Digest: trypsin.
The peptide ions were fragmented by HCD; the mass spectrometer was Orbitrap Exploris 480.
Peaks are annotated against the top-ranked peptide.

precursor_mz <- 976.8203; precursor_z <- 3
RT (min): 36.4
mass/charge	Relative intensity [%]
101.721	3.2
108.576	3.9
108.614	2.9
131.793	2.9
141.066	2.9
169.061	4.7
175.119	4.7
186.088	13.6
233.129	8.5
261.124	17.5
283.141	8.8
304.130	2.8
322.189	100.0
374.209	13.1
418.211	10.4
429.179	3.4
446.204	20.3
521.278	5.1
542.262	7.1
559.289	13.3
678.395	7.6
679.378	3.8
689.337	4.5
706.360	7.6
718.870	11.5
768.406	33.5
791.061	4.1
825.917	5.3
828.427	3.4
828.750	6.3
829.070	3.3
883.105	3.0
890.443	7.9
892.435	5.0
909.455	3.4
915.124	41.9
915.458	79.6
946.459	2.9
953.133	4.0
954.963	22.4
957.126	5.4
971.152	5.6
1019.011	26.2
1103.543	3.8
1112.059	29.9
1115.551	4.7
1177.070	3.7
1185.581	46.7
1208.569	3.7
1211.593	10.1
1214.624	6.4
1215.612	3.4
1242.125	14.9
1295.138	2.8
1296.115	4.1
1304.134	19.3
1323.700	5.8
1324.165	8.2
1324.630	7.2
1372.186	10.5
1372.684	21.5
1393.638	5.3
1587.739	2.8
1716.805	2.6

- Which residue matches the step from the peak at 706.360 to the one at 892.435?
  The gap is 186.075, which matches tryptophan (W), residue mass 186.079.

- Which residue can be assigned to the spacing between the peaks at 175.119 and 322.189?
  The residue matching the gap of 147.070 is phenylalanine (F), residue mass 147.068.

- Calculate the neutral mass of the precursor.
  Evaluating 3 × (m/z − 1.00728) gives 2927.439 Da.

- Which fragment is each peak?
  175.12 is y1, 322.19 is y2, 678.40 is y5, 718.87 is y12++, 768.41 is y13++, 825.92 is y14++, 890.44 is y15++, 954.96 is y16++, 1019.01 is y17++, 1112.06 is y18++, 1185.58 is y19++, 1242.13 is y20++, 1372.19 is y22++, 915.12 is y22+++, 953.13 is y23+++, 186.09 is b2, 283.14 is b3, 446.20 is b4, 559.29 is b5, 706.36 is b6, 892.44 is b7, 1393.64 is b11, 1304.13 is b22++, 946.46 is y16-NH3++, 1103.54 is y18-NH3++, 1177.07 is y19-NH3++, 169.06 is b2-NH3, 429.18 is b4-NH3, 542.26 is b5-NH3, 689.34 is b6-NH3, 1295.14 is b22-H2O++, 418.21 is a4, 971.15 is precursor-NH3+++, 233.13 is internal PY-CO, 261.12 is internal PY, 374.21 is internal PYI, 521.28 is internal PYIF, 915.46 is y22+++ M+1, 1372.68 is y22++ M+1

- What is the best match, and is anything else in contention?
  ANPYIFWKEEDVPGGFERDIKDFR
Estimated confidence: 0.99
Runners-up: none found